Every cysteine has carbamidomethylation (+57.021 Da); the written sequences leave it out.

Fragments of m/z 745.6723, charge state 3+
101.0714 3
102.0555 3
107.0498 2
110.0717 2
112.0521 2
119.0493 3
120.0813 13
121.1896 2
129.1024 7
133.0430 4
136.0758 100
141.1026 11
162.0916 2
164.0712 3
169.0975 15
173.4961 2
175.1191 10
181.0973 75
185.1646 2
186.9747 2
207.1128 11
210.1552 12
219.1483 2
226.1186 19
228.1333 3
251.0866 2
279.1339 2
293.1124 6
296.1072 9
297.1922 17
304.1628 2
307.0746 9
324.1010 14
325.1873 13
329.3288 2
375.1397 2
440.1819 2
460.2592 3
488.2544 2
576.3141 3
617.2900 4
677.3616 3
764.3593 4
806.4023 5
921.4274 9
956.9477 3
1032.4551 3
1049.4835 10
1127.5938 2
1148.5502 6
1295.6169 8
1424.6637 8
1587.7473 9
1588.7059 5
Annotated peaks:
| m/z | ion |
|---|---|
| 175.1191 | y1 |
| 304.1628 | y2 |
| 576.3141 | y5 |
| 677.3616 | y6 |
| 806.4023 | y7 |
| 921.4274 | y8 |
| 1049.4835 | y9 |
| 1148.5502 | y10 |
| 1295.6169 | y11 |
| 1424.6637 | y12 |
| 1587.7473 | y13 |
| 324.1010 | b2 |
| 1032.4551 | y9-NH3 |
| 296.1072 | a2 |
| 141.1026 | internal PA-CO |
| 169.0975 | internal PA |
| 226.1186 | internal PAG |
| 228.1333 | internal VQ |
| 293.1124 | internal YE |
| 325.1873 | internal PAGV |
| 440.1819 | internal YEF |
| 488.2544 | internal PAGVY |
| 617.2900 | internal PAGVYE |
| 101.0714 | immonium Q |
| 102.0555 | immonium E |
| 120.0813 | immonium F |
| 133.0430 | immonium C(cam) |
| 136.0758 | immonium Y |
Top candidate: YCPAGVYEFVQDETSGKER
Estimated confidence: 99%
Molecular formula: C97H143N25O34S; Calculated monoisotopic mass: 2233.9950 Da; Share of listed intensity explained: 62%; Bond coverage: 12 of 18; From protein: Electron transfer flavoprotein-ubiquinone oxidoreductase (fixC, Q0KC07); Residues: 505-523; Taxon: Cupriavidus necator; Order taken from the database: Y1-C2, P3-V6, S15-K17

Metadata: The sample comes from Cupriavidus necator H16. Sample conditions: strain: Re2058/pCB113 (derived from H16); material: promoter pull-down eluate from crude protein extract; medium: mineral salts medium with canola oil and urea; treatment: promoter DNA pull-down. The peptides come from proteins digested with trypsin. The experiment used Q Exactive HF as its mass spectrometer. These are deconvoluted peaks, so an ion of higher charge, the precursor included, can appear at its 1+ m/z.